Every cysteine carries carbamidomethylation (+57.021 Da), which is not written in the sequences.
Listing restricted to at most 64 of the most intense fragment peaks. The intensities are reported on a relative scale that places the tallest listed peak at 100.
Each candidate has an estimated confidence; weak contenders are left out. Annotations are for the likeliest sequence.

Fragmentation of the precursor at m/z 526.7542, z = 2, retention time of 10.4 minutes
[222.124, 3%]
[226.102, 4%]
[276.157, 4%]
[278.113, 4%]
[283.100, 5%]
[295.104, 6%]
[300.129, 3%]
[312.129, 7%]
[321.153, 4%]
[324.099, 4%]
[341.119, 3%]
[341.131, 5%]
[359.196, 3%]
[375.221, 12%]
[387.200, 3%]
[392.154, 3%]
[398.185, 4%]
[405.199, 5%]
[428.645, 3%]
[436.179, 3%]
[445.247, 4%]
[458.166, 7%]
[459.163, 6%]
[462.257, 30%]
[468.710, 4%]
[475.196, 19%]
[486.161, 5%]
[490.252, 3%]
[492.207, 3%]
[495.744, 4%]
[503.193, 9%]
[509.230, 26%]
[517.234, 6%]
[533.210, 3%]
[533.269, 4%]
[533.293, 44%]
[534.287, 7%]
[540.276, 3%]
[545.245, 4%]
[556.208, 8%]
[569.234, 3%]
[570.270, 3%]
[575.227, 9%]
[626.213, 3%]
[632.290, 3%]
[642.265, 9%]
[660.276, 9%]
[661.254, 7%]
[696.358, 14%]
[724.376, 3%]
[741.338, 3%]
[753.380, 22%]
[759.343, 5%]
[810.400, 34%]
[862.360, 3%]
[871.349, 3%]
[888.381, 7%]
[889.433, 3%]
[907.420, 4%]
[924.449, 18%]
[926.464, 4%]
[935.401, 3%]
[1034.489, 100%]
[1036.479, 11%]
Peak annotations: y2 at 276.157, y3 at 375.221, y4 at 462.257, y5 at 533.293, y6 at 696.358, y7 at 753.380, y8 at 810.400, y9 at 924.449, b3 at 300.129, y9-NH3 at 907.420, b3-NH3 at 283.100, b5-NH3 at 503.193, b7-H2O at 660.276, b7-NH3 at 661.254, b8-H2O at 759.343, b9-H2O at 888.381, internal GGY at 278.113, internal NGGY at 392.154
Proposed sequence: QNGGYASVEK - firm
Calculated monoisotopic mass: 1051.4934 Da | Neutral mass: 1051.494 Da

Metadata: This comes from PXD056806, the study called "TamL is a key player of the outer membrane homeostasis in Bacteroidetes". The sample comes from Flavobacterium johnsoniae. Experimental condition: medium: CYE medium. The protease here was trypsin. Data acquired on timsTOF Pro.